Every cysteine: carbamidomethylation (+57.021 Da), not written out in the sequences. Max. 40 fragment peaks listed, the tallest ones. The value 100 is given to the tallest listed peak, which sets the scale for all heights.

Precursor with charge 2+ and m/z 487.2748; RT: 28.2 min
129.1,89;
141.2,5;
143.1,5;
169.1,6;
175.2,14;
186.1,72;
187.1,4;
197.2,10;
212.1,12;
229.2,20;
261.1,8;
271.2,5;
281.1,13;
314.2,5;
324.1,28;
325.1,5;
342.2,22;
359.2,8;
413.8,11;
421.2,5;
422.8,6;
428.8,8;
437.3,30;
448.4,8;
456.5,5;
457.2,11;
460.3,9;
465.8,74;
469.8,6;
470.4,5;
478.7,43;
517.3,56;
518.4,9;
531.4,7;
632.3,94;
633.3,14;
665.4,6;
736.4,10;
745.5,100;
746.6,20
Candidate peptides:
1. (+43.01)-GKLDGTAIR 85%
Monoisotopic mass: 972.5352 Da
Bond coverage: 7 of 8
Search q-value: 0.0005
Neutral mass: 972.535 Da
Stretches of unproven order: A7-I8
Ion assignments:
y7+: 745.5
y6+: 632.3
y5+: 517.3
precursor-H2O++: 478.7
y8++: 437.3
b3-H2O+: 324.1
b3+: 342.2
b2+: 229.2
y7+ M+1: 746.6
y1+: 175.2
y6+ M+1: 633.3
b2-NH3+: 212.1
b4+: 457.2
y4+: 460.3
y5+ M+1: 518.4
y3+: 359.2
a3+: 314.2
y2-NH3+: 271.2

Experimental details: The origin of the sample is Methylorubrum extorquens PA1. Experimental condition: strain: PA1; material: bacterial cells. Enzyme: trypsin. Spectra were acquired by HCD fragmentation; the instrument was Orbitrap Fusion. Fragment tolerance: 0.5 m/z.